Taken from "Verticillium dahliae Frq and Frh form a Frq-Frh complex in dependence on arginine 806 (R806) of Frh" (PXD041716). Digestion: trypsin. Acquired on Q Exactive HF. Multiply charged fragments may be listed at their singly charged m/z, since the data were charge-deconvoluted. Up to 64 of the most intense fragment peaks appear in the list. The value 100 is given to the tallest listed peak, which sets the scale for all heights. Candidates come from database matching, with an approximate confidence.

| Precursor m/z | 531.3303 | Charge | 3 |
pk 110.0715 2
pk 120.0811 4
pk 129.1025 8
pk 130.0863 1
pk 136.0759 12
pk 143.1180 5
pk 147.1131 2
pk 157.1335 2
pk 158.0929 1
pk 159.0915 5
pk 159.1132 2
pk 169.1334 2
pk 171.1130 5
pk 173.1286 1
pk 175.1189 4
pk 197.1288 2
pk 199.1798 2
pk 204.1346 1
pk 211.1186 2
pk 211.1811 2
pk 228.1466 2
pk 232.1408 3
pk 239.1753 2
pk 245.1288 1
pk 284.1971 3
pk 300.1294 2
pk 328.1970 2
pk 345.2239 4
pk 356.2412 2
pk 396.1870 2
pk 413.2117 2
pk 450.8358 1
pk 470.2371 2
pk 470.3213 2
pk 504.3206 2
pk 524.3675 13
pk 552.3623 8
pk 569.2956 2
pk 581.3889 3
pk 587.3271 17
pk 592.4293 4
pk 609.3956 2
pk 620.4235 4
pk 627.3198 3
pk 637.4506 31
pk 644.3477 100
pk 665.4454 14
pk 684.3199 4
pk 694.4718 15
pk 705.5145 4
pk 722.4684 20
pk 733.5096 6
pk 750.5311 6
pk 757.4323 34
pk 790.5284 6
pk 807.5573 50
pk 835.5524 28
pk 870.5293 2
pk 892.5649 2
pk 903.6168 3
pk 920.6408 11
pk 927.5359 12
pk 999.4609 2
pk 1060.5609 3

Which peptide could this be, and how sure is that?
ARKPVIGLLGGGQLGR, 99%

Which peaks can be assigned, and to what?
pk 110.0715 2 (none)
pk 120.0811 4 (none)
pk 129.1025 8 (none)
pk 130.0863 1 (none)
pk 136.0759 12 (none)
pk 143.1180 5 (int(IG-CO))
pk 147.1131 2 (none)
pk 157.1335 2 (none)
pk 158.0929 1 (y1-NH3)
pk 159.0915 5 (none)
pk 159.1132 2 (none)
pk 169.1334 2 (int(PV-CO))
pk 171.1130 5 (int(IG))
pk 173.1286 1 (none)
pk 175.1189 4 (y1)
pk 197.1288 2 (int(PV))
pk 199.1798 2 (none)
pk 204.1346 1 (none)
pk 211.1186 2 (b2-NH3)
pk 211.1811 2 (none)
pk 228.1466 2 (b2)
pk 232.1408 3 (y2)
pk 239.1753 2 (none)
pk 245.1288 1 (none)
pk 284.1971 3 (int(IGL))
pk 300.1294 2 (int(GGGQ))
pk 328.1970 2 (y3-NH3)
pk 345.2239 4 (y3)
pk 356.2412 2 (b3)
pk 396.1870 2 (none)
pk 413.2117 2 (none)
pk 450.8358 1 (none)
pk 470.2371 2 (none)
pk 470.3213 2 (none)
pk 504.3206 2 (none)
pk 524.3675 13 (a5)
pk 552.3623 8 (b5)
pk 569.2956 2 (none)
pk 581.3889 3 (none)
pk 587.3271 17 (y6)
pk 592.4293 4 (none)
pk 609.3956 2 (none)
pk 620.4235 4 (none)
pk 627.3198 3 (y7-NH3)
pk 637.4506 31 (a6)
pk 644.3477 100 (y7)
pk 665.4454 14 (b6)
pk 684.3199 4 (none)
pk 694.4718 15 (a7)
pk 705.5145 4 (none)
pk 722.4684 20 (b7)
pk 733.5096 6 (none)
pk 750.5311 6 (none)
pk 757.4323 34 (y8)
pk 790.5284 6 (none)
pk 807.5573 50 (a8)
pk 835.5524 28 (b8)
pk 870.5293 2 (none)
pk 892.5649 2 (none)
pk 903.6168 3 (none)
pk 920.6408 11 (none)
pk 927.5359 12 (y10)
pk 999.4609 2 (none)
pk 1060.5609 3 (none)

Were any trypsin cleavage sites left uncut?
The sequence shows 1: after R2.

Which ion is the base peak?
The peak at m/z 644.3477 comes from y7, that is, the last 7 residues (GGGQLGR), charge 1+.

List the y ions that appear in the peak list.
y1, y2, y3, y6, y7, y8 and y10.